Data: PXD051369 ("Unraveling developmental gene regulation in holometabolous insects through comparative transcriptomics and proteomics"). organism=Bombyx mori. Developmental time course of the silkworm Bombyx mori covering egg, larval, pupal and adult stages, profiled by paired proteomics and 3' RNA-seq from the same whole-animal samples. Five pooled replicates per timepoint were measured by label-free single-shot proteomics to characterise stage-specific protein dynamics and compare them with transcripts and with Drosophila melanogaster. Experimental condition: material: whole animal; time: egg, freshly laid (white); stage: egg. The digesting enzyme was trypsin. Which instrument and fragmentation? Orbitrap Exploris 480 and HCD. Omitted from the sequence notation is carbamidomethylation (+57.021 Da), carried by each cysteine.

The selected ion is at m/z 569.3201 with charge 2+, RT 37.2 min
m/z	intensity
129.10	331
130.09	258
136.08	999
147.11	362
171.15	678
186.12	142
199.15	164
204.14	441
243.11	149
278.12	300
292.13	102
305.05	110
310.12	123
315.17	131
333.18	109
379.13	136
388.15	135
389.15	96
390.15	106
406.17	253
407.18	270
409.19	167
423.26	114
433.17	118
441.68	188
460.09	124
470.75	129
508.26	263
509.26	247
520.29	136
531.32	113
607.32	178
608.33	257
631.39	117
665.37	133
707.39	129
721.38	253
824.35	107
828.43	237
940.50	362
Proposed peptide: VVDGHVVVEGK [0.99]
Mods: none
Elemental formula: C50H84N14O16
Monoisotopic mass: 1136.6190 Da
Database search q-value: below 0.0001
Source protein: SHSP domain-containing protein (101736652, A0A8R1WFA8)
Protein's organism: Bombyx mori
Order not fixed by the main ion series: D3-V6
Fragment matches: 129.10 [y1-H2O], 130.09 [y1-NH3], 147.11 [y1], 171.15 [a2], 186.12 [y2-H2O], 199.15 [b2], 204.14 [y2], 310.12 [DGH internal], 315.17 [y3-H2O], 333.18 [y3], 409.19 [VDGH internal], 531.32 [y5], 607.32 [b6]